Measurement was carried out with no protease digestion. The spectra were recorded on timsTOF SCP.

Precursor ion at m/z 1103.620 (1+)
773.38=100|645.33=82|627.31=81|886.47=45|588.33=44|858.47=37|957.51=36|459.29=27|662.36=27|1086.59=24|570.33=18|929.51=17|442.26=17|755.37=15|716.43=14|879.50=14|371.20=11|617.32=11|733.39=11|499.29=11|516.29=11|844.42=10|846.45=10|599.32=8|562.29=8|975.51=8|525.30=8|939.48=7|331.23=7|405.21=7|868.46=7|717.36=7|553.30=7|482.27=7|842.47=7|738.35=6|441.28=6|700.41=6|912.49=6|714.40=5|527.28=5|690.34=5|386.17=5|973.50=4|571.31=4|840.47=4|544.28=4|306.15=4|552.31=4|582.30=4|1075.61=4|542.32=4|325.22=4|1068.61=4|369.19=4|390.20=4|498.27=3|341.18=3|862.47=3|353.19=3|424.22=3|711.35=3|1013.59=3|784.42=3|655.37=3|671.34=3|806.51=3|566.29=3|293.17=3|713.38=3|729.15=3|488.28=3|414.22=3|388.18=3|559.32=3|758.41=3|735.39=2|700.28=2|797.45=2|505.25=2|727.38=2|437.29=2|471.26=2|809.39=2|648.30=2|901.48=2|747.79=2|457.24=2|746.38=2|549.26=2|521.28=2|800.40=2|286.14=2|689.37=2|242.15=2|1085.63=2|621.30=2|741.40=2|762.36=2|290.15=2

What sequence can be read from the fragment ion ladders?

With m/z 1103.620 and charge 1+, the precursor has a neutral mass of 1102.613 Da.

For the y series, read from the C-terminus and start from water plus a proton (19.018):
y 331.23: +312.21 = possibly R + R
y 459.29: +128.06 = Q
y 588.33: +129.04 = E
y 716.43: +128.10 = K
y 879.50: +163.07 = Y
Remainder from the last y ion to MH+: 224.12 = a stretch that the mass alone does not identify

Reading the b ions from the N-terminus, with a proton (1.007) as the start:
b 388.18: +387.17 = a stretch that the mass alone does not identify
b 516.29: +128.11 = K
b 645.33: +129.04 = E
b 773.38: +128.05 = Q
b 886.47: +113.09 = L/I
b 957.51: +71.04 = A
Mass difference, last b ion to MH+ minus H2O: 128.10 = K

Sequence with mass gaps: [gap 224.12]YKEQLAK. L = Leu or Ile.

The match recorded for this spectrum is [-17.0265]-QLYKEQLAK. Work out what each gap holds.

224.12 Da is [-17.0265]-QL, whose residues add up to 224.116.
The whole peptide comes to 1102.602 Da, against 1102.613 measured.

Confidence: 0.99
Annotation:
242.15 QL internal
331.23 y3
388.18 b3
441.28 y4-H2O
442.26 y4-NH3
459.29 y4
488.28 a4
498.27 b4-H2O
499.29 KEQL internal
516.29 b4
549.26 YKEQ internal
570.33 y5-H2O
571.31 y5-NH3
588.33 y5
617.32 a5
627.31 b5-H2O
645.33 b5
716.43 y6
755.37 b6-H2O
773.38 b6
858.47 a7
862.47 y7-NH3
868.46 b7-H2O
879.50 y7
886.47 b7
929.51 a8
939.48 b8-H2O
957.51 b8
1085.63 precursor-H2O
1086.59 precursor-NH3